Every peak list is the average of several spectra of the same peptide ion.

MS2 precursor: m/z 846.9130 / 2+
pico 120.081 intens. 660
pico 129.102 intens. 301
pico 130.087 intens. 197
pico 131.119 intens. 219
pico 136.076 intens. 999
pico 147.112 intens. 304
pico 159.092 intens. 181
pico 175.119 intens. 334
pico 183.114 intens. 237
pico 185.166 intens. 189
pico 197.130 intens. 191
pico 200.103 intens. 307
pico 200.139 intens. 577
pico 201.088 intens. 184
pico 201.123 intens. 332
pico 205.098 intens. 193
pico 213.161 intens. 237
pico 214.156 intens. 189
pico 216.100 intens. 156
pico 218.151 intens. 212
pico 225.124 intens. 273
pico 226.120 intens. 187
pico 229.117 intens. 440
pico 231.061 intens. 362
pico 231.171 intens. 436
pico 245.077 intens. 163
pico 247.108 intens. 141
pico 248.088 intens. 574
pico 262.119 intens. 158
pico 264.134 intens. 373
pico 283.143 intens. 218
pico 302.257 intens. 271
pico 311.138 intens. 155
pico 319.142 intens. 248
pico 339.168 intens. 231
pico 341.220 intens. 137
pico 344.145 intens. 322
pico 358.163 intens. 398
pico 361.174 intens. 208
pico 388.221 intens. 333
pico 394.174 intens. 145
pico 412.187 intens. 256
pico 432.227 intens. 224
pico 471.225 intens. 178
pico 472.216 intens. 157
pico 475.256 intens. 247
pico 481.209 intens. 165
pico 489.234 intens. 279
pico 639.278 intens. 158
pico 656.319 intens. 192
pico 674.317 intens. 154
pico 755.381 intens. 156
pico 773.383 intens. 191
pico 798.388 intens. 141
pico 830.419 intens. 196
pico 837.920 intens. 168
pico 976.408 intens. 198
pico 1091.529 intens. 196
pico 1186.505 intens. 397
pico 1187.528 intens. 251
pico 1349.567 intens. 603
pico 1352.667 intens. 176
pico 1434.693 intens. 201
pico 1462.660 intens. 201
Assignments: y2 248.088 | y3 361.174 | y4 489.234 | b2 200.103 | b8 674.317 | b9 773.383 | b10 830.419 | b12 1091.529 | y2-NH3 231.061 | y3-NH3 344.145 | y4-H2O 471.225 | y4-NH3 472.216 | b4-NH3 311.138 | b5-NH3 412.187 | b8-H2O 656.319 | b9-H2O 755.381 | precursor-H2O^2 837.920 | internal GFN 319.142 | internal GFNI 432.227 | F immonium 120.081
Call: QAGATSSAVGFNIQLND
Match confidence: firm, 99%
Not ruled out: -
Modified residues: none
Elemental formula: C71H113N21O27
Calculated monoisotopic mass: 1691.8115 Da
Backbone bonds with an ion: 8 of 16

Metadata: organism=Escherichia coli. The method of fragmentation was HCD.